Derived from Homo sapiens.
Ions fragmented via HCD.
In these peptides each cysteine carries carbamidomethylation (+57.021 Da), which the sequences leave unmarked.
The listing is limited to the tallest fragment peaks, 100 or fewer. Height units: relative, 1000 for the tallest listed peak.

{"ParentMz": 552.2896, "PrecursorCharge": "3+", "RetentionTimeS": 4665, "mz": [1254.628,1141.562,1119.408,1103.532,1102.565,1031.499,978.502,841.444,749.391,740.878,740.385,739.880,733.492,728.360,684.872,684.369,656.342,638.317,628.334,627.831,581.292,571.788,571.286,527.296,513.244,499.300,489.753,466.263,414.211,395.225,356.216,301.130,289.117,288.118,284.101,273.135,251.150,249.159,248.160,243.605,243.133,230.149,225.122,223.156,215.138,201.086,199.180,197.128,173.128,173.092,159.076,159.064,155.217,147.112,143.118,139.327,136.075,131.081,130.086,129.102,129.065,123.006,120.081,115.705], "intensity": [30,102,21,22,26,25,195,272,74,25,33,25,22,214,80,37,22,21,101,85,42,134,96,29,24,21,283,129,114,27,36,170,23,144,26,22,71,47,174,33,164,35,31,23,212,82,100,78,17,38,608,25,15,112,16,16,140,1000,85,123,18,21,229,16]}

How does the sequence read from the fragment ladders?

The precursor ion (m/z 552.2896, charge 3+) has a neutral mass of 1653.847 Da.

Start at 19.018 (water plus a proton) and follow the y series from the C-terminus:
y1 147.112: +128.094 = K
y2 248.160: +101.048 = T
y3 395.225: +147.065 = F
y4 466.263: +71.038 = A
y5 581.292: +115.029 = D
y6 728.360: +147.068 = F
y7 841.444: +113.084 = L/I
y8 978.502: +137.058 = H
y9 1141.562: +163.060 = Y
Interval from the last y ion to the full peptide (MH+): 513.29 = an unresolved gap

b series, read from the N-terminus, starting from a proton (1.007):
b2 159.076: +158.069 = a gap, perhaps A + S, or G + T
b3 288.118: +129.042 = E

The complement of y 1141.562 lies 226.18 from b 288.118: maybe L/I + L/I

What the steps support is <158.069>E<226.18>YHLFDAFTK; they leave the rest open. L stands for leucine or isoleucine, which have the same mass.

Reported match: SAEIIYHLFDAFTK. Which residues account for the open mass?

158.069 Da is SA, whose residues add up to 158.069.
226.18 Da is II, whose residues add up to 226.168.
Calculated mass 1653.840 Da; observed 1653.847 Da.

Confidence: very high, 99%
Annotation:
- a2, 131.081
- b2, 159.076
- y8^2+, 489.753
- y7, 841.444
- F immonium, 120.081
- y6, 728.360
- int. EI-CO, 215.138
- y8, 978.502
- y2, 248.160
- int. YH, 301.130
- int. EI, 243.133
- b3, 288.118
- Y immonium, 136.075
- y9^2+ 13C, 571.788
- y4, 466.263
- y1-H2O, 129.102
- int. IYH, 414.211
- y1, 147.112
- y9, 1141.562
- y10^2+ 13C, 628.334
- y9^2+, 571.286
- y1-NH3, 130.086
- y10^2+, 627.831
- int. AE, 201.086
- int. HL, 251.150
- y5, 581.292
- int. AE-CO, 173.092
- y11^2+, 684.369
- int. EII, 356.216
- y2-H2O, 230.149
- y12-NH3^2+, 740.385
- y4-NH3^2+, 225.122
- int. IIYH, 527.296
- y3, 395.225
- y12-H2O^2+, 739.880
- int. HLFD, 513.244
- int. HL-CO, 223.156
- int. YH-CO, 273.135